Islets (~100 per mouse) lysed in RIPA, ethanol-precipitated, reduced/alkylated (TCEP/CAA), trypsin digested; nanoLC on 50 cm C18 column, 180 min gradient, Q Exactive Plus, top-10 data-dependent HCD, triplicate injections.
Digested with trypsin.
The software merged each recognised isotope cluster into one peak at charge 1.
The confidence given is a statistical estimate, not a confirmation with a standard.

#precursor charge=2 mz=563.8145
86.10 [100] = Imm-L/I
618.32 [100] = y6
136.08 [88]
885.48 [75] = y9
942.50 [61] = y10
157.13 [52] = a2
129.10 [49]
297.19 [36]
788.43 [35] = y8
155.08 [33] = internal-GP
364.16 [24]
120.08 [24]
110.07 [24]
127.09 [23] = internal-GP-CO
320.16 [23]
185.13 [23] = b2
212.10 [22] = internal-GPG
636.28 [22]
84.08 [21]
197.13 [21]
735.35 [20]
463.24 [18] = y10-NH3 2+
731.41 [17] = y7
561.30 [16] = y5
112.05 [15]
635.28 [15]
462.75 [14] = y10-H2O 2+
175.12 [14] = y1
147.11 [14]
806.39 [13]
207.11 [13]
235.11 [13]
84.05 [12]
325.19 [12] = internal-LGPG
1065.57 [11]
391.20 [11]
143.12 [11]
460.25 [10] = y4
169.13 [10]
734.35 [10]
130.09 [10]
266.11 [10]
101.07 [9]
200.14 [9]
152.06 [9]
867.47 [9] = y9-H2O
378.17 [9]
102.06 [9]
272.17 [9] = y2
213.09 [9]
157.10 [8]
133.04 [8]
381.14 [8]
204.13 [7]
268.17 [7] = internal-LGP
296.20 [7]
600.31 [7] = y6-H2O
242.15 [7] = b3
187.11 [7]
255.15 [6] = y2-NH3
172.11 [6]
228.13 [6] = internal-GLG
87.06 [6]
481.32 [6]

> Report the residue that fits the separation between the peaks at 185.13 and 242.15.
That is a gap of 57.02, so it matches glycine (G) (residue mass 57.02).

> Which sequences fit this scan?
ALGPGLGTSTPR (near certain, 99%)